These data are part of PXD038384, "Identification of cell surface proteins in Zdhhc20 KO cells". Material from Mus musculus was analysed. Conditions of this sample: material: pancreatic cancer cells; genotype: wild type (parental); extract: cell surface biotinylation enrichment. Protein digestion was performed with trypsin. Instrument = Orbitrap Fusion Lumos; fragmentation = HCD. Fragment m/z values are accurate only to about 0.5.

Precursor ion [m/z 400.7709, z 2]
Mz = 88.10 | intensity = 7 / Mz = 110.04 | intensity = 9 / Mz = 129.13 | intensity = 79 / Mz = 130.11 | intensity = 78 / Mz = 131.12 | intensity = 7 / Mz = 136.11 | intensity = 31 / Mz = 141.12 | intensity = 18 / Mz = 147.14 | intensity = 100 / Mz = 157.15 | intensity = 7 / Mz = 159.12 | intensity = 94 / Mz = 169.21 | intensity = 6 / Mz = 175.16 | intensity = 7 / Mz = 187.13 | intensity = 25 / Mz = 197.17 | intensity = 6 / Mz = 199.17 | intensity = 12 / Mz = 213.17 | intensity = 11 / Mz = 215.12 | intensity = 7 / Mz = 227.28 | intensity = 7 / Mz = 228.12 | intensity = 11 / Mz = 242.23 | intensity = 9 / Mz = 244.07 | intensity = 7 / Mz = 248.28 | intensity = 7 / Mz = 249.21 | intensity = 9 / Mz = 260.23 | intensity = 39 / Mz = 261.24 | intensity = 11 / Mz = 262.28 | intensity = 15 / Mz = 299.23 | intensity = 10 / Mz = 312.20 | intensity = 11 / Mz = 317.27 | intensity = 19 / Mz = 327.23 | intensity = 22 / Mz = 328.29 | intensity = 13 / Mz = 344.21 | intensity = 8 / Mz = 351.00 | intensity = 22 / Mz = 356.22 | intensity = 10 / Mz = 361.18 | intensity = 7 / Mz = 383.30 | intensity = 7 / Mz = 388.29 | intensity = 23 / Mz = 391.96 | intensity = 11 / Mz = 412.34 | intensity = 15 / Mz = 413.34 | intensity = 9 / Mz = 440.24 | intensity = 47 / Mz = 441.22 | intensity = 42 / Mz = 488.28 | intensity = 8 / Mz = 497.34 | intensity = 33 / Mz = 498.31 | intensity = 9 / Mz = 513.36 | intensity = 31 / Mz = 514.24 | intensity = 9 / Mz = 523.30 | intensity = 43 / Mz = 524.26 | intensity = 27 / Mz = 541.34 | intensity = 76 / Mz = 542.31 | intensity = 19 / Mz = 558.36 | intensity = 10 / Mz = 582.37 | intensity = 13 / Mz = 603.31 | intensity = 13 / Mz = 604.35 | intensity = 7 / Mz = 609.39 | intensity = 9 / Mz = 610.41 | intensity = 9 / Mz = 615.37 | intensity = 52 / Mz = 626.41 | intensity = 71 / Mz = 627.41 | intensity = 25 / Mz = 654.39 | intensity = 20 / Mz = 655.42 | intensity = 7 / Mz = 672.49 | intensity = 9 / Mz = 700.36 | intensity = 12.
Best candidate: KVQGKLK (85%); RGILTLK (5%)
Another sequence also explains some of the peaks.
PTMs: none; Error: -0.9 ppm; Explained intensity: 32%; Bonds covered: 6 of 6; Protein match: Myomegalin (Pde4dip, Q80YT7); Protein positions: 1051-1057; Taxon: Mus musculus; Measured neutral mass: 799.527 Da
Interpreted peaks, taking the likeliest candidate: y(1) at 147.14, y(1)-H2O at 129.13, b(5) at 541.34, b(5)-H2O at 523.30, y(2) at 260.23, y(3) at 388.29, b(6) at 654.39, b(5) isotope at 542.31, b(2) at 228.12, parent-H2O 2+ at 391.96, b(3) at 356.22, y(2)-H2O at 242.23, y(6) at 672.49